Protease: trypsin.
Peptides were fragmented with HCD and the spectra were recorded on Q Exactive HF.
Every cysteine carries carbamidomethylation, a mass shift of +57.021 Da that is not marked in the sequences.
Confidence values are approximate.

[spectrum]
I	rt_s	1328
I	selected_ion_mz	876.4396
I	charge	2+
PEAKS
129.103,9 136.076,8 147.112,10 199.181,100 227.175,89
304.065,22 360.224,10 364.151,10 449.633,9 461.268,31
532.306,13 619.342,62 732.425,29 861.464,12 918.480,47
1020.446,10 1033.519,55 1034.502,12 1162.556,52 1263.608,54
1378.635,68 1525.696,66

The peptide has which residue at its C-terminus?
The residue is lysine (K).

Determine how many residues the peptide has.
Peptide length = 16 residues.

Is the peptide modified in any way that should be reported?
None.

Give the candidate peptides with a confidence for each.
1. ILFDTEDGEISATNVK | 99%

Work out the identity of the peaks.
147.112: y1
360.224: y3
461.268: y4
532.306: y5
619.342: y6
732.425: y7
861.464: y8
918.480: y9
1033.519: y10
1162.556: y11
1263.608: y12
1378.635: y13
1525.696: y14
227.175: b2
1020.446: b9
129.103: y1-H2O
199.181: a2
364.151: internal FDT

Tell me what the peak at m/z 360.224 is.
At m/z 360.224 the ion is y3, which denotes the last 3 residues (NVK), charge 1+.

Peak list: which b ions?
b2 and b9.